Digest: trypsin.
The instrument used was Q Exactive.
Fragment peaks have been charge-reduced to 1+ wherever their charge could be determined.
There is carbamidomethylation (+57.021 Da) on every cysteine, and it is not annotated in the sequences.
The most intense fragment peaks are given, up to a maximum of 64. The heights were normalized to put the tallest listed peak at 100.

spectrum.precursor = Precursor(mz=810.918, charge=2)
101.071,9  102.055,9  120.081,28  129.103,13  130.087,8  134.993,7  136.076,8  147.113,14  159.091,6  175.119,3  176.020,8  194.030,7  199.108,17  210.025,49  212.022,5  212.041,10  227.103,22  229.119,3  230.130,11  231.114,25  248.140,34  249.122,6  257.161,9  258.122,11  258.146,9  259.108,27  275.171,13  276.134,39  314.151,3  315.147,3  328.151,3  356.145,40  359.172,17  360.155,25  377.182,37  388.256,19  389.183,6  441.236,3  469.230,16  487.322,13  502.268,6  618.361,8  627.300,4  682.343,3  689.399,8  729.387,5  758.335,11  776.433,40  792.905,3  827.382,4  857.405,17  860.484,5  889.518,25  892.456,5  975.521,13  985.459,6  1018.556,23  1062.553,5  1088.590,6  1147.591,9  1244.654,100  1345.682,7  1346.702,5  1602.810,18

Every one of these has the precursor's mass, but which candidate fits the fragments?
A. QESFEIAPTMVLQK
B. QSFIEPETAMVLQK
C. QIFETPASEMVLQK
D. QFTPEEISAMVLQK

QFTPEEISAMVLQK, candidate D. Matched fragment ions of the b and y series: 5 for A, 6 for B, 5 for C and 13 for D.

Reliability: 0.99
Fragment assignments:
- 101.071: a1
- 102.055: imm. E
- 120.081: imm. F
- 129.103: y1-H2O
- 130.087: y1-NH3
- 147.113: y1
- 199.108: internal TP
- 227.103: internal PE
- 231.114: internal MV
- 248.140: a2
- 249.122: internal FT
- 257.161: y2-H2O
- 258.122: b2-H2O
- 258.146: y2-NH3
- 259.108: b2-NH3
- 275.171: y2
- 276.134: b2
- 328.151: internal TPE
- 356.145: internal PEE
- 359.172: b3-H2O
- 360.155: b3-NH3
- 377.182: b3
- 388.256: y3
- 389.183: internal SAMV
- 469.230: internal PEEI
- 487.322: y4
- 618.361: y5
- 627.300: internal PEEISA
- 689.399: y6
- 776.433: y7
- 827.382: b7-H2O
- 889.518: y8
- 985.459: b9-H2O
- 1018.556: y9
- 1147.591: y10
- 1244.654: y11